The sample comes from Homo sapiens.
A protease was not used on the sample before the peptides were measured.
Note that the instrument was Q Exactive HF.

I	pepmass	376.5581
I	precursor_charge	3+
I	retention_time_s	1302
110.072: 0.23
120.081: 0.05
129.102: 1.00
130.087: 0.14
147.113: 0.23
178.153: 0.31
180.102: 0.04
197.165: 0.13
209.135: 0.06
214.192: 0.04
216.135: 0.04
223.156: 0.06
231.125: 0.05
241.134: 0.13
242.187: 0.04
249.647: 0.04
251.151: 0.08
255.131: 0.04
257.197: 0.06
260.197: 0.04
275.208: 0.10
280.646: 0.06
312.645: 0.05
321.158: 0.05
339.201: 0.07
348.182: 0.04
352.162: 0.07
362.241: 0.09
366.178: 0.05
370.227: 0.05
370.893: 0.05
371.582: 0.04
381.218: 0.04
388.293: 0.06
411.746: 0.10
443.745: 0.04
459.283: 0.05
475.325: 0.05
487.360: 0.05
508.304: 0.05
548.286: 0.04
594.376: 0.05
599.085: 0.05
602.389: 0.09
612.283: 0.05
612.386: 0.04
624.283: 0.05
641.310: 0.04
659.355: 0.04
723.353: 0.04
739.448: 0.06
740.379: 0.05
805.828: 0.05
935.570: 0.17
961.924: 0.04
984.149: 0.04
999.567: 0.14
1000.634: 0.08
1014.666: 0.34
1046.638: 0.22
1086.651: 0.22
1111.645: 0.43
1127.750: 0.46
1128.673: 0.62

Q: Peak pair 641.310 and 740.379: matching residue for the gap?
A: gap=99.069; residue=valine (V); residue mass=99.068

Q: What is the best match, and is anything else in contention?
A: KIM[Oxidation]HDVIKK
Confidence: 0.99

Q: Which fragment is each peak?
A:
H immonium: 110.072
y1-H2O: 129.102
y1-NH3: 130.087
y1: 147.113
a2: 214.192
b2: 242.187
b4-NH3++: 255.131
y2-H2O: 257.197
y2: 275.208
b5-NH3++: 312.645
b5++: 321.158
internal-HDV: 352.162
y6++: 370.227
y3: 388.293
y7-CH4SO++: 411.746
y7++: 443.745
y4: 487.360
y5: 602.389
b5-NH3: 624.283
b5: 641.310
b6-NH3: 723.353
y6: 739.448
b6: 740.379
y8-CH4SO: 935.570
y8: 999.567

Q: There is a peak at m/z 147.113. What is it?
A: That's y1 at m/z 147.113, in other words the last residue (K), charge 1+.